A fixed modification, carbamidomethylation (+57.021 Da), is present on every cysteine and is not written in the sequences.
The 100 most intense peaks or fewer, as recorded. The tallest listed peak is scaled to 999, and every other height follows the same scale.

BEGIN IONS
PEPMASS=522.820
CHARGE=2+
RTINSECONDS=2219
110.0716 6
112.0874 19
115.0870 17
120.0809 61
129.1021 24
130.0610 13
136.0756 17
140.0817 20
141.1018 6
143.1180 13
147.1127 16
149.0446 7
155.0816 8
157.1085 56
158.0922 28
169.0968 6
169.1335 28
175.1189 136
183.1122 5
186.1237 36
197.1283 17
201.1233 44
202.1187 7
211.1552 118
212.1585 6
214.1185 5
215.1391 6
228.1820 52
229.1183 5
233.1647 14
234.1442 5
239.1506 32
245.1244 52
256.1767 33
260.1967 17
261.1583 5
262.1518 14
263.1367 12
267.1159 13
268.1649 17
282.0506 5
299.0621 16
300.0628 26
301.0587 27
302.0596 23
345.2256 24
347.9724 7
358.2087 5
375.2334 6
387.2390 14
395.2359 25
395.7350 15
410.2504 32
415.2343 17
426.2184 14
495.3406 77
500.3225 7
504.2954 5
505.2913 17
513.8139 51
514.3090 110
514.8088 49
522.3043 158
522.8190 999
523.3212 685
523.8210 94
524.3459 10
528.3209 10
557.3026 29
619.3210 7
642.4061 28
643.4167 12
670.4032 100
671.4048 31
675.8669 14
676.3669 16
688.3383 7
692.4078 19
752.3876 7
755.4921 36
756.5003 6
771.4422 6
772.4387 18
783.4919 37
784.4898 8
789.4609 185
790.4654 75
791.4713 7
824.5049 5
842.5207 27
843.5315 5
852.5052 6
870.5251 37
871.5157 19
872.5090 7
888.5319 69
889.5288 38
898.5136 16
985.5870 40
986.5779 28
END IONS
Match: RVPGIFISR - confident
Mods: none
Intensity explained: 78%
Ions assigned:
522.8190: precursor(2+)
523.3212: precursor(2+) iso1
789.4609: y7
175.1189: y1
514.3090: precursor-NH3(2+)
670.4032: b6
523.8210: precursor(2+) iso2
790.4654: y7 iso1
888.5319: y8
120.0809: imm(F)
157.1085: y1-H2O
245.1244: y2-NH3
228.1820: a2
513.8139: precursor-H2O(2+)
514.8088: precursor-NH3(2+) iso1
201.1233: int. IS
889.5288: y8 iso1
870.5251: b8
783.4919: b7
755.4921: a7
256.1767: b2
239.1506: b2-NH3
410.2504: b4
671.4048: b6 iso1
169.1335: int. VP-CO
158.0922: y1-NH3
642.4061: a6
842.5207: a8
395.2359: y7(2+)
692.4078: y6
112.0874: imm(R-NH3)
772.4387: y7-NH3
415.2343: int. PGIF
268.1649: int. PGI
197.1283: int. VP
395.7350: y7(2+) iso1
233.1647: int. IF-CO
262.1518: y2
528.3209: int. PGIFI
155.0816: int. PG
784.4898: b7 iso1
791.4713: y7 iso2
852.5052: b8-H2O
771.4422: y7-H2O
375.2334: y3
756.5003: a7 iso1
358.2087: y3-NH3
504.2954: y4-H2O
843.5315: a8 iso1
183.1122: int. IS-H2O
261.1583: int. IF

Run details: Sample source (organism): Homo sapiens. Method used for fragmentation: HCD.